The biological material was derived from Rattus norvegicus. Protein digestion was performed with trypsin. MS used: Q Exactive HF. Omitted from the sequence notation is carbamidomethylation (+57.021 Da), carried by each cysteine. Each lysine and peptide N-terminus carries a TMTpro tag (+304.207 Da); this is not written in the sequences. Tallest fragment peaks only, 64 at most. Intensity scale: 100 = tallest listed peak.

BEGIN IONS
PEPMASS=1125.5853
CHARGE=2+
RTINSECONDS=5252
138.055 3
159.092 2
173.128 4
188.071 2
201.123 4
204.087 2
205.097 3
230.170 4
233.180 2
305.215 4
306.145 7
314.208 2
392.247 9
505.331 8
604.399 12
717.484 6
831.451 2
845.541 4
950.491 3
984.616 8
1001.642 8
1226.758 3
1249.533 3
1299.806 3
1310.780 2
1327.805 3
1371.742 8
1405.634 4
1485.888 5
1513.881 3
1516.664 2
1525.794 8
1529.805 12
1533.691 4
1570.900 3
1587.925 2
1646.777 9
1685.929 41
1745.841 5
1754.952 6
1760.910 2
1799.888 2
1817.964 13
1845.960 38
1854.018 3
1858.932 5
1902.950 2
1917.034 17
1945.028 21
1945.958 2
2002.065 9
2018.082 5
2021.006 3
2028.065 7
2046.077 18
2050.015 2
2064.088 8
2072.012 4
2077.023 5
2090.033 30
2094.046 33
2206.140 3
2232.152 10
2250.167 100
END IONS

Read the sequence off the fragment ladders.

Precursor m/z = 1125.5853, charge = 2+, neutral mass = 2249.156 Da.

We read the y series from the C-terminus, starting from water plus a proton (19.018):
y1 205.097: +186.079 = W
y2 306.145: +101.048 = T
y? 1249.533: +943.388 = a gap of unknown composition
y? 1405.634: +156.101 = R
y? 1533.691: +128.057 = Q
y? 1646.777: +113.086 = L/I
y? 1745.841: +99.064 = V
y? 1858.932: +113.091 = L/I
Intact peptide (MH+) less the final y ion: 391.23 = S with the terminal +304.21

b ladder as read from the N-terminus, with a proton (1.007) as the base:
b1 392.247: +391.240 = S with the terminal +304.21
b2 505.331: +113.084 = L/I
b3 604.399: +99.068 = V
b4 717.484: +113.085 = L/I
b5 845.541: +128.057 = Q
b6 1001.642: +156.101 = R
b8 1226.758: +225.116 = a gap that may be P + Q (this step gives no order)
b9 1327.805: +101.047 = T
b10 1513.881: +186.076 = W
b11 1570.900: +57.019 = G
b12 1685.929: +115.029 = D
b13 1845.960: +160.031 = C(+57.02)
b14 1945.028: +99.068 = V
b15 2046.077: +101.049 = T
Beyond the last b ion, up to the whole peptide (MH+, less water): 186.08 = W

Reading, N- to C-terminus: SLVLQR(225.116 Da)TWGDCVTW (unresolved stretches are given as masses). Mass does not tell L from I, so L stands for either.

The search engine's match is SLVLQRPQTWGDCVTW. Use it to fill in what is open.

PQ weighs 225.111, for the gap of 225.116.
Calculated mass 2249.159 Da; observed 2249.156 Da.

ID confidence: high
Peak assignments:
205.097  y(1)
306.145  y(2)
1249.533  y(10)
1405.634  y(11)
1533.691  y(12)
1646.777  y(13)
1745.841  y(14)
1858.932  y(15)
392.247  b(1)
505.331  b(2)
604.399  b(3)
717.484  b(4)
845.541  b(5)
1001.642  b(6)
1226.758  b(8)
1327.805  b(9)
1513.881  b(10)
1570.900  b(11)
1685.929  b(12)
1845.960  b(13)
1945.028  b(14)
2046.077  b(15)
1516.664  y(12)-NH3
984.616  b(6)-NH3
1310.780  b(9)-NH3
2028.065  b(15)-H2O
1299.806  a(9)
1485.888  a(10)
1817.964  a(13)
1917.034  a(14)
2018.082  a(15)
2250.167  precursor
173.128  internal VT-CO
201.123  internal VT
159.092  immonium W
305.215  cleaved tag